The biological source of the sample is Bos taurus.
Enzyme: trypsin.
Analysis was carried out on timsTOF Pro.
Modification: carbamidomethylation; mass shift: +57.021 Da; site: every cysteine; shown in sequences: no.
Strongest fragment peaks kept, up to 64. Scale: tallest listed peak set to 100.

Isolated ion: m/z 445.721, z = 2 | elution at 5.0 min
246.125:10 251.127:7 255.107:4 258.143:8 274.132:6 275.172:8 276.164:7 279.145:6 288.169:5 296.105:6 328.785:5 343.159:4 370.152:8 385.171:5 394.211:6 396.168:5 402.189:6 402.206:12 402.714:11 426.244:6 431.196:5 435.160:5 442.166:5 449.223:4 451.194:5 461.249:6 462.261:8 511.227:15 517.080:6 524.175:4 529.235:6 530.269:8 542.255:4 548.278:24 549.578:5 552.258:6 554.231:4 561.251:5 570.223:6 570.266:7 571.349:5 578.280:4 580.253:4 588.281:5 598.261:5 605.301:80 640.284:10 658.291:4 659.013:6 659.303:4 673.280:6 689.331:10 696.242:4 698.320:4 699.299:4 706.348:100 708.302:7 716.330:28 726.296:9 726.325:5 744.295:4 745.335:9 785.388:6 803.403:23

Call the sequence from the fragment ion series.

Precursor record: m/z 445.721 | charge 2+ | neutral mass 889.427 Da.

Stepping through the y ions from the C-terminus, beginning from water plus a proton (19.018):
y2 275.172: +256.154 = maybe K + Q; order not shown
y3 461.249: +186.077 = W
y4 548.278: +87.029 = S
y5 605.301: +57.023 = G
y6 706.348: +101.047 = T
y7 803.403: +97.055 = P
MH+ minus the last y ion: 87.03 = S

Partial sequence: SPTGSW(256.154 Da).

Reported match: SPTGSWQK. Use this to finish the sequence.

The gap of 256.154 is QK, calculated 256.154.
Its calculated mass is 889.429 Da, and the precursor gives 889.427.

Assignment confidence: secure, 99%
Fragment assignments: 258.143 a3, 275.172 y2, 343.159 b4, 402.206 y7²⁺, 461.249 y3, 529.235 internal PTGSW, 530.269 y4-H2O, 548.278 y4, 588.281 y5-NH3, 598.261 b6-H2O, 605.301 y5, 689.331 y6-NH3, 706.348 y6, 726.325 b7-H2O, 785.388 y7-H2O, 803.403 y7